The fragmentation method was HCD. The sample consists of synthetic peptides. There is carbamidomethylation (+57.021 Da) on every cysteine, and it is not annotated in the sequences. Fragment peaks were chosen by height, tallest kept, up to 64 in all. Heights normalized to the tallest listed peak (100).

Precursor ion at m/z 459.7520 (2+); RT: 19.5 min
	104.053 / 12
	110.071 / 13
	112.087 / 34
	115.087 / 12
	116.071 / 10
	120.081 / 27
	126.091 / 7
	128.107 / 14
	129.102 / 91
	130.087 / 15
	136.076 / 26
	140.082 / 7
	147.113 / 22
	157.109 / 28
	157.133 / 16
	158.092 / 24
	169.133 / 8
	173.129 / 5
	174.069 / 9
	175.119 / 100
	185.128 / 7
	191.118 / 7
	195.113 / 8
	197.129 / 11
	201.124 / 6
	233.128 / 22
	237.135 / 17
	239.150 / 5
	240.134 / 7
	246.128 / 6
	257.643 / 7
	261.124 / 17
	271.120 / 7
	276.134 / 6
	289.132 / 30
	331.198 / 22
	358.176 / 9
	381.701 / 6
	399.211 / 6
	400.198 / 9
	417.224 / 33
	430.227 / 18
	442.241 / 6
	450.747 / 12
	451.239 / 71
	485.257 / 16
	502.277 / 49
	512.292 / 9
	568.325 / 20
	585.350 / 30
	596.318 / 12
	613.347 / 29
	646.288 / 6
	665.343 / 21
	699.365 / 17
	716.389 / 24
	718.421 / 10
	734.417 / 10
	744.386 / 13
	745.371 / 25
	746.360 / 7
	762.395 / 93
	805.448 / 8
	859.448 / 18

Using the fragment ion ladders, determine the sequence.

Precursor m/z 459.7520, charge 2+, neutral mass 917.489 Da.

The y-ion series, read from the C-terminus, with a start of 19.018 (water plus a proton):
y1 175.119: +156.101 = R
y ion 502.277: +327.158 = a gap, left open
y ion 665.343: +163.066 = Y
y ion 762.395: +97.052 = P
Last y -> MH+ (whole peptide): 156.10 = R

b-ion series, N-terminus onward, starting at 1.007 (a proton):
b ion 417.224: +416.217 = a gap, left open
b ion 613.347: +196.123 = a mass that would fit P + V
b ion 744.386: +131.039 = M
Final b -> MH+ less water: 156.10 = R

Sequence with mass gaps: RPY<gap 196.123>MR.

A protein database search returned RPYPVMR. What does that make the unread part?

- PV: calculated 196.121, observed 196.123
Its calculated mass is 917.491 Da, and the precursor gives 917.489.

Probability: 99%
Assignments: 175.119 y1 +R, 502.277 y4 +PVM, 665.343 y5 +Y, 762.395 y6 +P, 381.701 y6²⁺, 417.224 b3 +RPY, 257.643 b4²⁺ +P, 613.347 b5 +V, 744.386 b6 +M, 157.109 y1-H2O, 158.092 y1-NH3, 289.132 y2-NH3, 485.257 y4-NH3, 745.371 y6-NH3, 237.135 b2-NH3, 399.211 b3-H2O, 400.198 b3-NH3, 596.318 b5-NH3, 585.350 a5, 716.389 a6, 450.747 p-H2O²⁺, 451.239 p-NH3²⁺, 169.133 int. PV-CO, 197.129 int. PV, 233.128 int. PY-CO, 261.124 int. PY, 358.176 int. PYP, 104.053 immonium M, 112.087 immonium R-NH3, 136.076 immonium Y